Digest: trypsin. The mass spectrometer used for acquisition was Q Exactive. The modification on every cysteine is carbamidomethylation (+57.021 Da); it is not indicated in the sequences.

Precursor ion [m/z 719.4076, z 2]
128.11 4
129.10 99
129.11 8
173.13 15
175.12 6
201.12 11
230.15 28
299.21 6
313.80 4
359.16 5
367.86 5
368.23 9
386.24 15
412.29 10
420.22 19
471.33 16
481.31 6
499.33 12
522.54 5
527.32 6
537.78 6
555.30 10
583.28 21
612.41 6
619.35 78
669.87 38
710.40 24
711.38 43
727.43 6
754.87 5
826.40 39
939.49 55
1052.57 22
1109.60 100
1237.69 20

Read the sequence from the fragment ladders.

The uncharged mass of the precursor at m/z 719.4076 (2+) is 1436.801 Da.

The y ladder begins at 19.018 (water plus a proton) and is read from the C-terminus:
y1 175.12: +156.10 = R
y ion 420.22: +245.10 = a gap (could be M + N, in either order)
y ion 583.28: +163.06 = Y
y ion 711.38: +128.10 = K
y ion 826.40: +115.02 = D
y ion 939.49: +113.09 = L/I
y ion 1052.57: +113.08 = L/I
y ion 1109.60: +57.03 = G
y ion 1237.69: +128.09 = K
Difference between MH+ and the last y ion: 200.12 = a gap (could be L/I + S, or T + V, in either order)

b series (read from the N-terminus; start 1.007, a proton):
b2 201.12: +200.11 = a gap (could be L/I + S, or T + V, in either order)
b4 386.24: +185.12 = a gap (could be G + K, in either order)
b5 499.33: +113.09 = L/I
b6 612.41: +113.08 = L/I
b7 727.43: +115.02 = D

The steps fix (200.11 Da)KGLLDKY(245.10 Da)R, where a mass stands for residues that they leave open. Leu and Ile weigh the same, so both are written L.

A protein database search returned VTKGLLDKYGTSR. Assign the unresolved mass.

VT weighs 200.116, for the gap of 200.11.
GTS weighs 245.101, for the gap of 245.10.
Peptide mass: 1436.799 Da (calculated).

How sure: 99%
Fragment assignments: y1+ = 175.12, y4+ = 420.22, y5+ = 583.28, y6+ = 711.38, y7+ = 826.40, y8+ = 939.49, y9+ = 1052.57, y10+ = 1109.60, y10++ = 555.30, y11+ = 1237.69, y11++ = 619.35, y12++ = 669.87, b2+ = 201.12, b4+ = 386.24, b5+ = 499.33, b6+ = 612.41, b7+ = 727.43, b4-H2O+ = 368.23, b5-H2O+ = 481.31, a2+ = 173.13, a5+ = 471.33, parent-H2O++ = 710.40, int TK = 230.15, int KGL = 299.21, int KGLL = 412.29